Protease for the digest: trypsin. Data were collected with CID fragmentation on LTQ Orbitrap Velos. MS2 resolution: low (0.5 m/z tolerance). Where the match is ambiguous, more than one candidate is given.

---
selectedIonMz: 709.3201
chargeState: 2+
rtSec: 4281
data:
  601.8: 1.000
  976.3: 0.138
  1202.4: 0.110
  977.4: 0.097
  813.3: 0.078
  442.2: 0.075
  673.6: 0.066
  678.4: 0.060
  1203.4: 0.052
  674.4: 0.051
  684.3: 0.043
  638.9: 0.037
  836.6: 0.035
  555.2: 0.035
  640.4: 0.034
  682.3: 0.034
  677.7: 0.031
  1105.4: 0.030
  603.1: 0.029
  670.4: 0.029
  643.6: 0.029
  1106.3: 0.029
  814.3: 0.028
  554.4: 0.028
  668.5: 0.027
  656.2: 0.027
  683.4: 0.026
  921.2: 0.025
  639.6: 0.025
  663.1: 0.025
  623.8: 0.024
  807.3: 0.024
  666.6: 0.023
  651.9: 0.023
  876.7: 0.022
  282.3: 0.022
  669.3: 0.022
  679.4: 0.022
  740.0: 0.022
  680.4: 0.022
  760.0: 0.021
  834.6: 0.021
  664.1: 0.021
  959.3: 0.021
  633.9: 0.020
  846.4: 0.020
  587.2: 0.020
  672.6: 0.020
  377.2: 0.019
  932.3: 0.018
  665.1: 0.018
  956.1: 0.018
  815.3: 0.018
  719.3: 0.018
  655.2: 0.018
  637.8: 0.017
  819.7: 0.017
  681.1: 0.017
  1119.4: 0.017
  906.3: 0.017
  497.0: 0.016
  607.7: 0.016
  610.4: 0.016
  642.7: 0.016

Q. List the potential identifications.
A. NTPEYEELC[Carbamidomethyl]PR[Label:13C(6)15N(4)] (99%)

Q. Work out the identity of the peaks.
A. y9^2+ at 601.8; y7 or b8 at 976.3; y9 at 1202.4; y6 at 813.3; y9 iso1 at 1203.4; y5 at 684.3; y4 at 555.2; y8 at 1105.4; y6 iso1 at 814.3; b5-18 at 587.2

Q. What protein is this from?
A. Fibrillin-1 (FBN1, P35555), residues 1000 to 1010.